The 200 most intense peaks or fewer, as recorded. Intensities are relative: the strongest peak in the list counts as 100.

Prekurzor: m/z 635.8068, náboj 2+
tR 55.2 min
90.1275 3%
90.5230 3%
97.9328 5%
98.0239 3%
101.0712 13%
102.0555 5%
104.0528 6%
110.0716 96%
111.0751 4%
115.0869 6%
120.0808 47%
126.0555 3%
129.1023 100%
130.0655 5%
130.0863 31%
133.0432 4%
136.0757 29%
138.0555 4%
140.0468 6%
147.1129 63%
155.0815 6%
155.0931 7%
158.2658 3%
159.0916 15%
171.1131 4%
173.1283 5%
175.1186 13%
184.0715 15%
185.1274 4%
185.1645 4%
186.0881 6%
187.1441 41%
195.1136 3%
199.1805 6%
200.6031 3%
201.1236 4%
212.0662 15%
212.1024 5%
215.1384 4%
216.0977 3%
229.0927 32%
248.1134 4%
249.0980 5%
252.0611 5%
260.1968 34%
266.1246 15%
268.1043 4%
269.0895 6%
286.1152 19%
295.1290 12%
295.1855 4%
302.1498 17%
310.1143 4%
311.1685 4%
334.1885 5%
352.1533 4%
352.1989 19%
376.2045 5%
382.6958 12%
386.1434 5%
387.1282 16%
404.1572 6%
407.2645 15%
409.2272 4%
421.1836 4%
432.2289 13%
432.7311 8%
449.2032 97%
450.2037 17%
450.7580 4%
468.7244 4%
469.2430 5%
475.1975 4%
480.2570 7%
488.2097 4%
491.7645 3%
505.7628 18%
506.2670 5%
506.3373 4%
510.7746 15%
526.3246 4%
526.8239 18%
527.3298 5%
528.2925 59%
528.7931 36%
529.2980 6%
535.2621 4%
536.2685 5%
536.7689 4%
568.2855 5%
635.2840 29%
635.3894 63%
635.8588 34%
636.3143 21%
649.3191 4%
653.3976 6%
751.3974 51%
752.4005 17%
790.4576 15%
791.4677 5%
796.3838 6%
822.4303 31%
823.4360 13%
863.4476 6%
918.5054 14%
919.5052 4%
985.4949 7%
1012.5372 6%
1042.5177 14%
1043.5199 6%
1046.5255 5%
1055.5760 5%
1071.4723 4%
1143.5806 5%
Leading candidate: NNGYAPSSGYLK (firm)
PTMs: none
Molecular formula: C56H83N15O19
Monoisotopic mass: 1269.5990 Da
Share of listed intensity explained: 30%
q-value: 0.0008
Protein: Tyrosine aminotransferase (NEMVEDRAFT_v1g207788, A7S6Z0)
Residues whose order the peaks leave open: P6-Y10
Explained peaks: y1 = 147.1129 | y2 = 260.1968 | y7 = 751.3974 | y7^2 = 376.2045 | y8 = 822.4303 | y9 = 985.4949 | y10 = 1042.5177 | b2 = 229.0927 | b3 = 286.1152 | y1-H2O = 129.1023 | y1-NH3 = 130.0863 | b2-NH3 = 212.0662 | b3-H2O = 268.1043 | b3-NH3 = 269.0895 | imm. Y = 136.0757 | y7 13C = 752.4005 | y8 13C = 823.4360 | y10 13C = 1043.5199

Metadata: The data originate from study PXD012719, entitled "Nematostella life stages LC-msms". Sample: Nematostella vectensis. The enzyme used for digestion was trypsin. Run on Q Exactive, fragmented with HCD.